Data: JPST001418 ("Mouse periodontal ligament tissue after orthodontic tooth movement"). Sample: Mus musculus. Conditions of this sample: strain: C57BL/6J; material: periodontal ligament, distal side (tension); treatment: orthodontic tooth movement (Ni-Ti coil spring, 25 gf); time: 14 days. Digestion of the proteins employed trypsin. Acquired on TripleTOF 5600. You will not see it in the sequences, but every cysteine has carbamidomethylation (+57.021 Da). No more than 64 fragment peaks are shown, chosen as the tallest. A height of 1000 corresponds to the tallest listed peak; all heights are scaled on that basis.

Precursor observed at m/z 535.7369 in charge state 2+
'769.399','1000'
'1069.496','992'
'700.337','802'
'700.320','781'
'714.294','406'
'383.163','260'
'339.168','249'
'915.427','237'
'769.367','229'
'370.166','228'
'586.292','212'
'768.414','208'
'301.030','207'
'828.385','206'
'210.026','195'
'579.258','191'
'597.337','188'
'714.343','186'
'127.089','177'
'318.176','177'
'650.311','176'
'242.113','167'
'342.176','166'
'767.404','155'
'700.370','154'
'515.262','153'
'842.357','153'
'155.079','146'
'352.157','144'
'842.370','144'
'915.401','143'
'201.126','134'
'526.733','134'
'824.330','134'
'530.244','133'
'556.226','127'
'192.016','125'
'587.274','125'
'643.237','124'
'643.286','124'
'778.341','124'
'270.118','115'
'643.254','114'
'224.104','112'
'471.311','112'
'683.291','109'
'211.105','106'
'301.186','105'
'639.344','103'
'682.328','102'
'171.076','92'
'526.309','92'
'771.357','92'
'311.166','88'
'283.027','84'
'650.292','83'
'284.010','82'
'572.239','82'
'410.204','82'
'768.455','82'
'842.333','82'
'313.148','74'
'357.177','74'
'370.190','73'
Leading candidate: EVQASM(ox)M(ox)SR (0.90)
Chemical formula: C40H71N13O17S2
Theoretical neutral mass: 1069.4532 Da
Precursor error: +5.6 ppm
Cleavages seen: 4 of 8
Protein match: Cytoskeleton-associated protein 4 (Ckap4, Q8BMK4)
Organism: Mus musculus
Order not shown by the fragments: E1-V2, M6-R9
Peak annotations:
  556.226 y4
  643.254 y5
  714.294 y6
  842.357 y7
  357.177 b3
  579.258 y5-CH4SO
  650.292 y6-CH4SO
  824.330 y7-H2O
  211.105 b2-H2O
  339.168 b3-H2O
  410.204 b4-H2O
  201.126 a2
  526.733 precursor-H2O(2+)